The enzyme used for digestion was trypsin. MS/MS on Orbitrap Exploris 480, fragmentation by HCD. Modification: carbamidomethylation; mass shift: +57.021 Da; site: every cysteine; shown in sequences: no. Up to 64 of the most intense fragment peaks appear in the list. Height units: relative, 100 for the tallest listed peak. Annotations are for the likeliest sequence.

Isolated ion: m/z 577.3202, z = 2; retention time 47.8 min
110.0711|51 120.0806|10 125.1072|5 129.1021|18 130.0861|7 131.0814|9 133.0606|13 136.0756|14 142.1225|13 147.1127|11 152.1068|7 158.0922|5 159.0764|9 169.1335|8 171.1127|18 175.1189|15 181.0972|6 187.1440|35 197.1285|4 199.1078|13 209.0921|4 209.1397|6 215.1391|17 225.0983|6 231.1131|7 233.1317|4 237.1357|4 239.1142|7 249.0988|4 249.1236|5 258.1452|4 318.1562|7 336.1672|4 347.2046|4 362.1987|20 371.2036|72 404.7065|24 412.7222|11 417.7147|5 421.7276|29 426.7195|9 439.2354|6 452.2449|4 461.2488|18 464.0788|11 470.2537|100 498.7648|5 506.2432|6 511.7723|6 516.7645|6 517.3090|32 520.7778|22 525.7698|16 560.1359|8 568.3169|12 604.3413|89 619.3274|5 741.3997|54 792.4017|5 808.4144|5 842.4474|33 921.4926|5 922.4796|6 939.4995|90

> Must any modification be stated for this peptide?
No, none.

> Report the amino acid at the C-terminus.
It is arginine (R).

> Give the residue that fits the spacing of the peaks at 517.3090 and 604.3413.
Spacing 87.0323 -> serine (S), residue mass 87.0320.

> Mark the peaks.
175.1189 → y1+ +R
347.2046 → y3+ +TA
517.3090 → y5+ +GL
604.3413 → y6+ +S
741.3997 → y7+ +H
371.2036 → y7++
842.4474 → y8+ +T
421.7276 → y8++
939.4995 → y9+ +P
470.2537 → y9++
520.7778 → y10++ +T
215.1391 → b2+ +LT
158.0922 → y1-NH3+
362.1987 → y7-H2O++
412.7222 → y8-H2O++
921.4926 → y9-H2O+
922.4796 → y9-NH3+
461.2488 → y9-H2O++
511.7723 → y10-H2O++
197.1285 → b2-H2O+
187.1440 → a2+
568.3169 → precursor-H2O++
171.1127 → int(GL)
181.0972 → int(TP-H2O)
199.1078 → int(TP)
225.0983 → int(HS)
239.1142 → int(TH)
258.1452 → int(SGL)
318.1562 → int(PTH-H2O)
336.1672 → int(PTH)
110.0711 → immonium H

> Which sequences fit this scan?
1. LTPTHSGLTAR | 0.99

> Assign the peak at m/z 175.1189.
m/z 175.1189: y1+, the last residue (R), charge 1+.

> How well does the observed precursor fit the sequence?
Error +0.6 ppm vs. calculated m/z 577.3198.

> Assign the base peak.
m/z 470.2537 is identified as y9++, representing the last 9 residues (PTHSGLTAR), charge 2+.